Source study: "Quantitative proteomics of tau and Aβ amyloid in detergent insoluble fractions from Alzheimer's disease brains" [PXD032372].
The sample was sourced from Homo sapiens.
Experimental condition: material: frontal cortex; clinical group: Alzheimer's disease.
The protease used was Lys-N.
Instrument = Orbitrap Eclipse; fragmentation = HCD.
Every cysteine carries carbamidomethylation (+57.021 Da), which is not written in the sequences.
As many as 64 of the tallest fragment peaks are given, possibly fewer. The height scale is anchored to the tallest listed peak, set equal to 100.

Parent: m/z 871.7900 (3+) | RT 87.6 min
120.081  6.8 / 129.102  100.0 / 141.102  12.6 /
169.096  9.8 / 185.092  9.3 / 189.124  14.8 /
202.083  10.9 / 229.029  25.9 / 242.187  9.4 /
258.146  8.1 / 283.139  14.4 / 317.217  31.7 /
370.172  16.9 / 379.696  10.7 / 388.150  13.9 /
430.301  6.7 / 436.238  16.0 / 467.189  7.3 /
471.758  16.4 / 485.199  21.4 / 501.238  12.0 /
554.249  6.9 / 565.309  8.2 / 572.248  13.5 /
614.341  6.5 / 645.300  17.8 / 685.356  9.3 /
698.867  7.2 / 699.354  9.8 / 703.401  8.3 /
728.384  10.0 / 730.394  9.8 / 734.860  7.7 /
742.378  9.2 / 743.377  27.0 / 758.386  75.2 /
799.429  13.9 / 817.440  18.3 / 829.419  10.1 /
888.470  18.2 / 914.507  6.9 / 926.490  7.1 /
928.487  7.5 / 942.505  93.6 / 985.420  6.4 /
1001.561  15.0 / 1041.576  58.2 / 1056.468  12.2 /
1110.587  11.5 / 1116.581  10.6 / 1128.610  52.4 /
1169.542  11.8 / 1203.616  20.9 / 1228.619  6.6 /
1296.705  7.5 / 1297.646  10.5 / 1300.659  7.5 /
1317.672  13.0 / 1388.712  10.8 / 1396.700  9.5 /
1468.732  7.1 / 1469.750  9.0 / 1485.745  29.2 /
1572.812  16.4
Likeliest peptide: KENCLILAVSPANSDLANSDALKVA, probability 0.99
Mods: only the fixed ones; Elemental formula: C111H189N31O39S; Monoisotopic mass: 2612.3480 Da; Intensity explained: 68%; Bonds covered: 18 of 24; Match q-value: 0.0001; Protein match: Dynamin-1 (DNM1, Q05193); Residues: 166-190; Protein's organism: Homo sapiens; Residues whose order the peaks leave open: K1-E2, N3-L5, S19-A21, V24-A25
Peak identities: 141.102 internal PA-CO, 169.096 internal PA, 185.092 internal SP, 189.124 y2, 202.083 internal NS, 242.187 internal LK, 258.146 b2, 283.139 internal PAN, 317.217 y3, 370.172 internal SPAN, 379.696 b6++, 430.301 y4, 436.238 b7++, 471.758 b8++, 485.199 internal PANSD, 645.300 b5, 703.401 y7, 730.394 a6, 734.860 y15-NH3++, 743.377 y15++, 758.386 b6, 799.429 y8-H2O, 817.440 y8, 888.470 y9, 914.507 a8, 928.487 y19++, 942.505 b8, 1001.561 y10, 1041.576 b9, 1110.587 b10-H2O, 1116.581 y11, 1128.610 b10, 1203.616 y12, 1296.705 b12, 1317.672 y13, 1388.712 y14, 1468.732 y15-NH3, 1485.745 y15